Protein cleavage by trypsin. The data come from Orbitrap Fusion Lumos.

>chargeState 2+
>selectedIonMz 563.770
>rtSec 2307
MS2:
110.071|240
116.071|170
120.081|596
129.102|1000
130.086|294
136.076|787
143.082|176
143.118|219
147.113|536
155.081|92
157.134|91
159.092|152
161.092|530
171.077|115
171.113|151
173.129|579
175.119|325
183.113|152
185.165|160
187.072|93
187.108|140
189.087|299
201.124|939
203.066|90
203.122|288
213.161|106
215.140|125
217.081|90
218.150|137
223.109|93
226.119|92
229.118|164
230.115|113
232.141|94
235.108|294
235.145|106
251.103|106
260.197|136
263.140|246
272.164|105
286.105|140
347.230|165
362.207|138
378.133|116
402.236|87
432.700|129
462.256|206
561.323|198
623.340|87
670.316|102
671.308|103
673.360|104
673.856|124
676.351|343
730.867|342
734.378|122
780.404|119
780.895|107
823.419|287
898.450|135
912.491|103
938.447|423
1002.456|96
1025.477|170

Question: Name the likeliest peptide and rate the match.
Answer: TSN[+0.9840]FN[+0.9840]VDSLK
How sure: 99%

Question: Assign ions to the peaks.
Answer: y1+ 147.113 | y2+ 260.197 | y3+ 347.230 | y4+ 462.256 | y5+ 561.323 | y6+ 676.351 | y7+ 823.419 | y8+ 938.447 | y9+ 1025.477 | b2+ 189.087 | y1-H2O+ 129.102 | y1-NH3+ 130.086 | b2-H2O+ 171.077 | b3-H2O+ 286.105 | a2+ 161.092 | immonium F 120.081

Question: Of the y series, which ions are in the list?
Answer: y1, y2, y3, y4, y5, y6, y7, y8 and y9.

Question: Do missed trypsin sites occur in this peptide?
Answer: No site was missed.

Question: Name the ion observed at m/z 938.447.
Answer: The peak at m/z 938.447 is the ion y8+, which here means the last 8 residues (NFNVDSLK), charge 1+.